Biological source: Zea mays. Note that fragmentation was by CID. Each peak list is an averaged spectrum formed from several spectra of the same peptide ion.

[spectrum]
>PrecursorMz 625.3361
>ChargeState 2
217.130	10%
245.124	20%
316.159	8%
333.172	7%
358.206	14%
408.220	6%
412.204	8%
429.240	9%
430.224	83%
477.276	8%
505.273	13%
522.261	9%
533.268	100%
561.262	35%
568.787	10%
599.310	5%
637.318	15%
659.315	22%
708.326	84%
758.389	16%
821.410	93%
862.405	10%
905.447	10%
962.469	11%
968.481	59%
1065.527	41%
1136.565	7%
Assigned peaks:
ion	m/z
y_3	333.172
y_4	430.224
y_5	561.262
y_6	708.326
y_7	821.410
y_8	968.481
y_9	1065.527
y_9 2+	533.268
y_10	1136.565
y_10 2+	568.787
b_4	429.240
internal PF-CO	217.130
internal PF	245.124
internal APF	316.159
internal PFL	358.206
internal FLF	408.220
internal PFLF	505.273
Interpretation: IAPFLFMPEGK
Certainty: high
Chemical formula: C61H92N12O14S | Calculated monoisotopic mass: 1248.6577 Da | Bonds covered: 8 of 10 | Order not fixed by the main ion series: E9-K11